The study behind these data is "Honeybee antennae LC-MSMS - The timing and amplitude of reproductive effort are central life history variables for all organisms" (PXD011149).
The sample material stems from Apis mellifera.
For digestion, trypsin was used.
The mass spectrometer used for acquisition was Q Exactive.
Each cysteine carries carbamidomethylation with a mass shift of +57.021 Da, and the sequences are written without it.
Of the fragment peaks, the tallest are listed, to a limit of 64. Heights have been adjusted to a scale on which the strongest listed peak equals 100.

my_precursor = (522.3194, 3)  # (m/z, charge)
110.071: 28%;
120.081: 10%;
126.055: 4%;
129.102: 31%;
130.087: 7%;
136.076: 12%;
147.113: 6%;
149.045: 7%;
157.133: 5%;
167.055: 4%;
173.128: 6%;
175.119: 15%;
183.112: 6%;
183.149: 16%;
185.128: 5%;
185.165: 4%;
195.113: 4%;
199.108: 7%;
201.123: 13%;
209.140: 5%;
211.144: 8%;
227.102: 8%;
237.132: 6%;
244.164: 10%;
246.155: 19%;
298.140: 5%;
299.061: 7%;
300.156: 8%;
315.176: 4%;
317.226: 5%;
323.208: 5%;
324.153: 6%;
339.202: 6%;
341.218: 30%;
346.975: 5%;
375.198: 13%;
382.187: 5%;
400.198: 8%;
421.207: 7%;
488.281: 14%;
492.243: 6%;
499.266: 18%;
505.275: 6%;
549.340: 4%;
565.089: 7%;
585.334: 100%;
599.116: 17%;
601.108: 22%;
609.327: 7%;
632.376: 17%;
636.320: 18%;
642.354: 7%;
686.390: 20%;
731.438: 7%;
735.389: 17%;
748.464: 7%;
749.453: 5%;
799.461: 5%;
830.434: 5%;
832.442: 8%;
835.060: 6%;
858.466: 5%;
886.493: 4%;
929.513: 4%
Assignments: 175.12: y1; 246.16: y2; 339.20: b3-NH3; 375.20: y3; 488.28: y4; 549.34: b5-NH3; 585.33: y5; 748.46: b7-H2O; 749.45: b7-NH3; 799.46: y7; 886.49: y8
Suggested sequence: QVKPILSLTPIEAR - 99%
Modifications: none
Chemical formula: C71H125N19O20
Theoretical neutral mass: 1563.9348 Da
Share of listed intensity explained: 28%
Backbone bonds with an ion: 7 of 13
Protein match: NADH dehydrogenase [ubiquinone] 1 alpha subcomplex subunit 6 (551042, A0A7M7R7S1)
Residues: 11-24
Species: Apis mellifera
Precursor neutral mass: 1563.936 Da
Stretches of unproven order: Q1-L6, L8-T9
Probably co-isolated: HVYVHVPPPEAPEYKPPK, charge 4, m/z 521.78; its peaks: 147.11: y1; 237.13: b2; 244.16: y2; 341.22: y3; 400.20: b3; 499.27: b4; 632.38: y5; 636.32: b5; 735.39: b6; 832.44: b7; 858.47: y7; 929.51: y8